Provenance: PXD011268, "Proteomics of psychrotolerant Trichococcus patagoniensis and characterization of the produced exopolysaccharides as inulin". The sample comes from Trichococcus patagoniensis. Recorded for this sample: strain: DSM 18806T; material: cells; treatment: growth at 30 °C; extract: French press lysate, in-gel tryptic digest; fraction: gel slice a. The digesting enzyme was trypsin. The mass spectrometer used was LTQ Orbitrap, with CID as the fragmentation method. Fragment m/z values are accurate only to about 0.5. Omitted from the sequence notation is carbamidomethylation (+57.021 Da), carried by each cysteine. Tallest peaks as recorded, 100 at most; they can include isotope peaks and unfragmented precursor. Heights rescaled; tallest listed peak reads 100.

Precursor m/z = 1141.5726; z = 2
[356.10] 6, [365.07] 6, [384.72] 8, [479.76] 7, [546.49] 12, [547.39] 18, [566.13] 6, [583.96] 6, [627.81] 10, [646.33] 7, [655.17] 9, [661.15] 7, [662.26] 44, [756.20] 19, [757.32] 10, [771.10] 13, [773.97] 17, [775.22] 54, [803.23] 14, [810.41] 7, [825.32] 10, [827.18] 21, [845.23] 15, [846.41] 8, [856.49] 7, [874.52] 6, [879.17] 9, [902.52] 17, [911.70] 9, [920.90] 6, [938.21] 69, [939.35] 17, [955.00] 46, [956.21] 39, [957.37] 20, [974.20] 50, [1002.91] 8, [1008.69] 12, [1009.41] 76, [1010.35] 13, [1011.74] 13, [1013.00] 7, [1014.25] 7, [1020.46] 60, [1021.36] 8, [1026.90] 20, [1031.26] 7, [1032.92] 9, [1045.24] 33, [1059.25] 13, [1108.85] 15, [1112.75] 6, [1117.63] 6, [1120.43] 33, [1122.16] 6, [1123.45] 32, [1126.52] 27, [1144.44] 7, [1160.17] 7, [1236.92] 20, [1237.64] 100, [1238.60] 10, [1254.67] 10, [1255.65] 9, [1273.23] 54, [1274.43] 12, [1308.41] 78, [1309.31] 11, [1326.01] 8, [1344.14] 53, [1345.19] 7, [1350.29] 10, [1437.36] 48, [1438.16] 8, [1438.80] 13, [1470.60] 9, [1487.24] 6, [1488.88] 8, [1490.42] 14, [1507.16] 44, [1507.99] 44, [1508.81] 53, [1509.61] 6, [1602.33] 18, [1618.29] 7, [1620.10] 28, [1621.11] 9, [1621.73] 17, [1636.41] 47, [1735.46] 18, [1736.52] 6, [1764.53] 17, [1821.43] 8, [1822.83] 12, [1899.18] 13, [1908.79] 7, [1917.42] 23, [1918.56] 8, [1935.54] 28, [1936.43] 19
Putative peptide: EIMSGQQAEAVEAYIDSISLK, almost certain, 99%
Modifications: none | Formula: C98H160N24O36S | Calculated mass: 2281.1148 Da | Error: +7.0 ppm | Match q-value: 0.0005 | Species: Trichococcus patagoniensis | Precursor neutral mass: 2281.131 Da | Order taken from the database: E1-I2, S4-G5, S19-K21
Labelled peaks:
m/z 662.26: y6
m/z 775.22: y7
m/z 938.21: y8
m/z 1009.41: y9
m/z 1237.64: y11
m/z 1308.41: y12
m/z 1437.36: y13
m/z 1508.81: y14
m/z 1636.41: y15
m/z 1764.53: y16
m/z 1908.79: y18
m/z 955.00: y18++
m/z 1020.46: y19++
m/z 773.97: b7
m/z 845.23: b8
m/z 974.20: b9
m/z 1045.24: b10
m/z 1144.44: b11
m/z 1273.23: b12
m/z 1735.46: b16
m/z 1822.83: b17
m/z 1935.54: b18
m/z 356.10: b3-H2O
m/z 756.20: b7-H2O
m/z 827.18: b8-H2O
m/z 1490.42: b14-NH3 or y14-H2O
m/z 757.32: b7-H2O isotope
m/z 846.41: b8 isotope
m/z 939.35: y8 isotope
m/z 1010.35: y9 isotope
m/z 1238.60: y11 isotope
m/z 1309.31: y12 isotope
m/z 1736.52: b16 isotope
m/z 1936.43: b18 isotope